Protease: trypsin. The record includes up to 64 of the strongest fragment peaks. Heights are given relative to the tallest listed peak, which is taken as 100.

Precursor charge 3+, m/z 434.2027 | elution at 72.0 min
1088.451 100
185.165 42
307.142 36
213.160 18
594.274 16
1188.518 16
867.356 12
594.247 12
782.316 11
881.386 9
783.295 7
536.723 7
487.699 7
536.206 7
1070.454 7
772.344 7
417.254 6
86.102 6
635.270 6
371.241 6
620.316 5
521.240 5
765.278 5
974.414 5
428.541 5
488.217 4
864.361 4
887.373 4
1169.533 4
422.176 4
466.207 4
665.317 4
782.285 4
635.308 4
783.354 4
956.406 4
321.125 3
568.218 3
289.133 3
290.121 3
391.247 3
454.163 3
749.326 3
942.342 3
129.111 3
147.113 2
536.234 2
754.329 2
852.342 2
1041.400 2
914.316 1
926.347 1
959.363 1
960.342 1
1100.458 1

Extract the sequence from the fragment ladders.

The 3+ precursor at m/z 434.2027 corresponds to a neutral mass of 1299.586 Da.

y ladder, read from the C-terminal end, beginning with water plus a proton (19.018):
y1 147.113: +128.095 = K
y2 307.142: +160.029 = C(+57.02)
y3 422.176: +115.034 = D
y4 521.240: +99.064 = V
y5 635.270: +114.030 = N
y6 772.344: +137.074 = H
y7 887.373: +115.029 = D
y8 974.414: +87.041 = S
y9 1088.451: +114.037 = N
Last y ion to MH+: 212.14 = tentatively L/I + V, order unknown

From these steps alone: <212.14>NSDHNVDC[Carbamidomethyl]K.

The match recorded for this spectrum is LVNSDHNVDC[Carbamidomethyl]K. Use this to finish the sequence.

The gap of 212.14 is LV, calculated 212.152.
The peptide's calculated mass is 1299.588 Da.

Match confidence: confident
Marked peaks: 147.113 = y1, 185.165 = a2, 213.160 = b2, 289.133 = y2-18, 290.121 = y2-17, 307.142 = y2, 422.176 = y3, 466.207 = internal-DHNV, 487.699 = y8(2+), 521.240 = y4, 536.206 = y9-17(2+), 635.270 = y5, 754.329 = y6-18, 772.344 = y6, 887.373 = y7, 956.406 = y8-18, 974.414 = y8, 1088.451 = y9